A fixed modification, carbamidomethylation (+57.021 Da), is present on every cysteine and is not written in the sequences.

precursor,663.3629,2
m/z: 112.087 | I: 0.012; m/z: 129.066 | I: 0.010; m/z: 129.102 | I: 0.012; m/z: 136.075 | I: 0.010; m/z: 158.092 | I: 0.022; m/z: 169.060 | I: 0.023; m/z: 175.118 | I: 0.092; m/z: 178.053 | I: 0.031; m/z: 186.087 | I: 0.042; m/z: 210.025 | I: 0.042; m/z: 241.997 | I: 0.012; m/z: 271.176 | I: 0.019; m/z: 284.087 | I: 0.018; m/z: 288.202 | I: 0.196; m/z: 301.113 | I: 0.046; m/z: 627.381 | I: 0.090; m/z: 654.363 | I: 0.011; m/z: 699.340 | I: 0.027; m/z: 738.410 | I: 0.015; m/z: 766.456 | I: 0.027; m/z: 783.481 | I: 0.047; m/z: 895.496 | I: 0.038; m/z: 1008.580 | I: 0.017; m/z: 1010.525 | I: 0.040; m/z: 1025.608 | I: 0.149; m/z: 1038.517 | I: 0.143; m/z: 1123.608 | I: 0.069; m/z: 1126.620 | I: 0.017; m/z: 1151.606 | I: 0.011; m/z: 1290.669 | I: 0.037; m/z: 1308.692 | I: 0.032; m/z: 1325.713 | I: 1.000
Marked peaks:
175.118	y1 +R
288.202	y2 +L
627.381	y5 +PLE
783.481	y6 +R
1025.608	y8 +LE
186.087	b2 +GQ
301.113	b3 +D
699.340	b6 +LER
1038.517	b9 +PLE
1151.606	b10 +L
271.176	y2-NH3
766.456	y6-NH3
895.496	y7-NH3
1008.580	y8-NH3
1123.608	y9-NH3
169.060	b2-NH3
284.087	b3-NH3
158.092	a2
1010.525	a9
1325.713	parent
112.087	immonium R-NH3
Candidate peptides:
  GQDLERPLELR | 99%
Precursor error: +1.0 ppm; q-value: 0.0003; Protein's organism: Homo sapiens; Neutral mass: 1324.711 Da; Order not shown by the fragments: G1-Q2, L4-E5, P7-E9

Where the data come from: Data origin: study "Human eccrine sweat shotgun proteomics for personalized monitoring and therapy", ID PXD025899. Taxon: Homo sapiens. Digestion of the proteins employed trypsin. Instrument for these spectra: Q Exactive Plus. Fragments with a clear isotope pattern were recalculated as singly charged ions.